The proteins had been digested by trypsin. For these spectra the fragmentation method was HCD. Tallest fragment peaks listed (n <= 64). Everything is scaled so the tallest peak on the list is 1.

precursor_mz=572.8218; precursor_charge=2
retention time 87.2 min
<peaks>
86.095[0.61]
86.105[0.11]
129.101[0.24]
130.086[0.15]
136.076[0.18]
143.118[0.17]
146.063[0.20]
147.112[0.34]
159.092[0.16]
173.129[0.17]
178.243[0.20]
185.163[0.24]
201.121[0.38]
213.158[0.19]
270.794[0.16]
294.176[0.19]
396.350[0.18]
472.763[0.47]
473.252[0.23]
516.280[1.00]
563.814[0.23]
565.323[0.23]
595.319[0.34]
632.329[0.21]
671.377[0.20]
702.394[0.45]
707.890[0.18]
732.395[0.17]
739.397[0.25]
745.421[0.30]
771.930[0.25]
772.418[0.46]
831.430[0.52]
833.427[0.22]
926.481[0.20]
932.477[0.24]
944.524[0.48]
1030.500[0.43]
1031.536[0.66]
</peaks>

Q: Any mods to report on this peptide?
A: None.

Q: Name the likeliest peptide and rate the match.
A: ISLEHTGIFK, very high

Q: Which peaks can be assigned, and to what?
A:
mz,ion
86.10,L/I immonium
129.10,y1-H2O
130.09,y1-NH3
147.11,y1
173.13,a2
201.12,b2
294.18,y2
472.76,y8 2+
516.28,y9 2+
563.81,prec-H2O 2+
565.32,y5
702.39,y6
831.43,y7
944.52,y8
1031.54,y9

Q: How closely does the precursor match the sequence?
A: Calculated m/z 572.8217 implies an error of +0.2 ppm.

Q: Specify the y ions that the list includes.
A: y1, y2, y5, y6, y7, y8 and y9.

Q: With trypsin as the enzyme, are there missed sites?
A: Missed cleavages: none.

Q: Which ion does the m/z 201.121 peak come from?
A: For m/z 201.121, the assignment is b2: the first 2 residues (IS), charge 1+.